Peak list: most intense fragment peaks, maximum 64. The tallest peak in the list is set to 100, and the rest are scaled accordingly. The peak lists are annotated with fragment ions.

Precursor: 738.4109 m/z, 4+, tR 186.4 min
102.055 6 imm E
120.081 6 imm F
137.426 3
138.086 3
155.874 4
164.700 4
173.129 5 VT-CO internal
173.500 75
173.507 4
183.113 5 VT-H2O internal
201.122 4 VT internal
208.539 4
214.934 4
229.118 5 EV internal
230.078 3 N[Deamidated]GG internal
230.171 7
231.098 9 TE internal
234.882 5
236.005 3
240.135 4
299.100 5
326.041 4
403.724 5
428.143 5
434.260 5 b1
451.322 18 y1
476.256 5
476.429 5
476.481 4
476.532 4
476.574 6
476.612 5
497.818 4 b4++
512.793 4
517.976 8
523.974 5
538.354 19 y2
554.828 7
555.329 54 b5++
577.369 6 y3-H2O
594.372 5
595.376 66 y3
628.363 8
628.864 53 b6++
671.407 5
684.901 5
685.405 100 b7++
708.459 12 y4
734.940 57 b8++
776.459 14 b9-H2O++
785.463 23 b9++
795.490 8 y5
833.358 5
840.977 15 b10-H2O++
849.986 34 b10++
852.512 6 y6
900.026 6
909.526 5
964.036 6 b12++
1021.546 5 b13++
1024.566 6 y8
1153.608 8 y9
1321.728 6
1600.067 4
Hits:
1. [TMTpro]-EK[TMTpro]GADFLVTEVEN[Deamidated]GGSLGSK[TMTpro] (prob. 0.99)
Mods: a TMTpro tag on the N-terminus, a TMTpro tag on K2, deamidation on N13 and a TMTpro tag on K20
Chemical formula: C111[13C]21H215N25[15N]6O43
Theoretical neutral mass: 2949.6117 Da
Error: +1.0 ppm
Share of listed intensity explained: 70%
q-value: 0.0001
Protein: Pyruvate kinase PKM (Pkm, P52480)
Species: Mus musculus

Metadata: organism=Mus musculus. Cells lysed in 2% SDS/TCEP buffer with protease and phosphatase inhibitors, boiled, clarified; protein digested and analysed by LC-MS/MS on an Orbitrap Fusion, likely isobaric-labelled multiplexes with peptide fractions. The proteins had been digested by trypsin. Run on Orbitrap Fusion, fragmented with HCD.